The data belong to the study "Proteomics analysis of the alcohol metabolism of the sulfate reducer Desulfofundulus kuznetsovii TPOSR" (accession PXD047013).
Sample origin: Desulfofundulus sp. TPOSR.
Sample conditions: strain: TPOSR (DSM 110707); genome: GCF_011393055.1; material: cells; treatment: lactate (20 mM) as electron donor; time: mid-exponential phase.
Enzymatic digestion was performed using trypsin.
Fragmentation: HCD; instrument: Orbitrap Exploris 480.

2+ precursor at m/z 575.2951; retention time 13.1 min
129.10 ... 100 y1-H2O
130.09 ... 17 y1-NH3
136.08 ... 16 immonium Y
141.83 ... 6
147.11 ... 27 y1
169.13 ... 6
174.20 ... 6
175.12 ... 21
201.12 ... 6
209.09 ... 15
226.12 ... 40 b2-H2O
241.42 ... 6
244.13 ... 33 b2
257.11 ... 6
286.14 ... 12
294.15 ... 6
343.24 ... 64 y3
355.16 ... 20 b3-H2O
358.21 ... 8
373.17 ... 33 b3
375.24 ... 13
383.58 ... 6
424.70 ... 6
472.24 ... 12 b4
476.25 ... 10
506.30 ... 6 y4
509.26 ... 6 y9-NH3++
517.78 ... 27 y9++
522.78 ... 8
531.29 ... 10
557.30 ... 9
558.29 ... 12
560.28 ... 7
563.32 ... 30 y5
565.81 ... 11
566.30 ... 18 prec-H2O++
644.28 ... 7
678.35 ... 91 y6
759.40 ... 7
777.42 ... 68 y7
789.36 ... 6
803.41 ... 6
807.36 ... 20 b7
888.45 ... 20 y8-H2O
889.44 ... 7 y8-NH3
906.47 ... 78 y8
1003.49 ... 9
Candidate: DKEVN(+0.98)GYPVK, 0.99
Mods: deamidation on N5
Error: +3.7 ppm
Matched intensity: 77%
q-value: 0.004
Observed mass: 1148.576 Da
Order not fixed by the main ion series: P8-V9